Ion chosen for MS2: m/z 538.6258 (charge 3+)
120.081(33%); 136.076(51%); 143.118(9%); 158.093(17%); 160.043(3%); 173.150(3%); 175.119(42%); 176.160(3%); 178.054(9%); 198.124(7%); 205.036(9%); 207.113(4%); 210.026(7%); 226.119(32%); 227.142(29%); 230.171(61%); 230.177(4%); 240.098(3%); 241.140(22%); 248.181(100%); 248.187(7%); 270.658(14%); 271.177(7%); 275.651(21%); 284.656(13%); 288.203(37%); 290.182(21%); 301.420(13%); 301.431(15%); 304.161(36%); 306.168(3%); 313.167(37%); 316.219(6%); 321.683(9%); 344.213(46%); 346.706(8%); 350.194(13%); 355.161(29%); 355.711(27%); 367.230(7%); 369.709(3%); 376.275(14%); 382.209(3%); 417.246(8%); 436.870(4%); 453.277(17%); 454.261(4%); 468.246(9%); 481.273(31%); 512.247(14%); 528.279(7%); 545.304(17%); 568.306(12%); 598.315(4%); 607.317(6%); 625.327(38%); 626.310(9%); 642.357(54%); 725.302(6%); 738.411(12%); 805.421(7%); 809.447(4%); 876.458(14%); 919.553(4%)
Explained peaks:
mz,ion
175.12,y1+
288.20,y2+
417.25,y3+
545.30,y4+
642.36,y5+
321.68,y5++
805.42,y6+
876.46,y7+
344.21,b1+
481.27,b2+
241.14,b2++
568.31,b3+
284.66,b3++
625.33,b4+
313.17,b4++
738.41,b5+
369.71,b5++
809.45,b6+
158.09,y1-NH3+
271.18,y2-NH3+
528.28,y4-NH3+
275.65,b3-H2O++
607.32,b4-H2O+
304.16,b4-H2O++
316.22,a1+
453.28,a2+
198.12,PQ-CO internal
226.12,PQ internal
355.16,PQE internal
468.25,PQEL internal
136.08,imm. Y
230.17,tag ion
Top candidate: [+229.1629]-NHSGIAYPQELR - 0.99
Modifications: a TMT 6/10/11-plex tag on the N-terminus
Theoretical neutral mass: 1612.8524 Da
Bond coverage: 11 of 11
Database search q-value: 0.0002
Precursor neutral mass: 1612.856 Da

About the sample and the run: The sample was obtained from Mus musculus. Conditions of this sample: run type: fraction series; material: hippocampus; time: 12 months of age; extract: RIPA-insoluble fraction (8 M urea, 2% SDS); tmt mix: wild type and N40K transgenic; fraction: 35. Cleaved with trypsin. Fragmentation: HCD; instrument: Q Exactive HF.